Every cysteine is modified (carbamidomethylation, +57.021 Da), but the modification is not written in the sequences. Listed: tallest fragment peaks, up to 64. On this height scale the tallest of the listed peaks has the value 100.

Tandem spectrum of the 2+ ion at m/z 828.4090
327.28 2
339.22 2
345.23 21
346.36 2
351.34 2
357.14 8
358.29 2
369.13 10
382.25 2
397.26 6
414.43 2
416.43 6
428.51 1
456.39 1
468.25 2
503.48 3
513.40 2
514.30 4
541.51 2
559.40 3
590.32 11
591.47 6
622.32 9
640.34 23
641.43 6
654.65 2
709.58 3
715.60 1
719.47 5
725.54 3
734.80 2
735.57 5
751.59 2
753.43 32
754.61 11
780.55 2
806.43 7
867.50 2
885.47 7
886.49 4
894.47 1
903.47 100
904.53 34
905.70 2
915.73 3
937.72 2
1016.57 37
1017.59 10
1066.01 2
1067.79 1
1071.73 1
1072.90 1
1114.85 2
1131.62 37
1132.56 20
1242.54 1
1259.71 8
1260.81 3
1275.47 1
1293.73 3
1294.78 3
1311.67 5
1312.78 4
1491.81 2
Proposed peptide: (-17.03)-QEGVKDLPSESSAPTK (99%)
PTMs: cyclisation to pyroglutamate on the N-terminus
Error: -0.9 ppm
Intensity explained: 84%
Bonds covered: 10 of 15
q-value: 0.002
Neutral mass: 1654.803 Da
Order taken from the database: Q1-V4, P14-K16
Explained peaks:
| m/z | ion |
|---|---|
| 345.23 | y3+ |
| 416.43 | y4+ |
| 503.48 | y5+ |
| 590.32 | y6+ |
| 719.47 | y7+ |
| 806.43 | y8+ |
| 903.47 | y9+ |
| 1016.57 | y10+ |
| 1131.62 | y11+ |
| 1259.71 | y12+ |
| 397.26 | b4+ |
| 640.34 | b6+ |
| 753.43 | b7+ |
| 1311.67 | b13+ |
| 327.28 | y3-H2O+ |
| 885.47 | y9-H2O+ |
| 622.32 | b6-H2O+ |
| 1293.73 | b13-H2O+ |
| 1491.81 | b15-H2O+ |
| 369.13 | a4+ |
| 725.54 | a7+ |
| 641.43 | b6+ isotope |
| 754.61 | b7+ isotope |
| 904.53 | y9+ isotope |
| 1017.59 | y10+ isotope |
| 1132.56 | y11+ isotope |
| 1260.81 | y12+ isotope |
| 1312.78 | b13+ isotope |

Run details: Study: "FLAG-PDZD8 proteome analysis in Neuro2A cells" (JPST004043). Taxonomy: Mus musculus. The study identifies proteins that bind PDZD8 in mouse Neuro2A cells. FLAG-PDZD8 complexes were purified with anti-FLAG antibody from cells stably expressing FLAG-PDZD8 or a control vector, and peptides found in the control were subtracted from those in the FLAG-PDZD8 pull-down. Anti-FLAG immunopurification from whole cell extracts, SDS-PAGE with silver staining, shotgun LC-MS/MS on an LTQ Orbitrap. Conditions of this sample: strain: Neuro2A; material: anti-FLAG immunoprecipitate from whole cell extract; extract: anti-FLAG affinity purification, SDS-PAGE. Cleavage enzyme: trypsin. What were the spectra measured on? LTQ Orbitrap. MS2 resolution: low (0.5 m/z tolerance).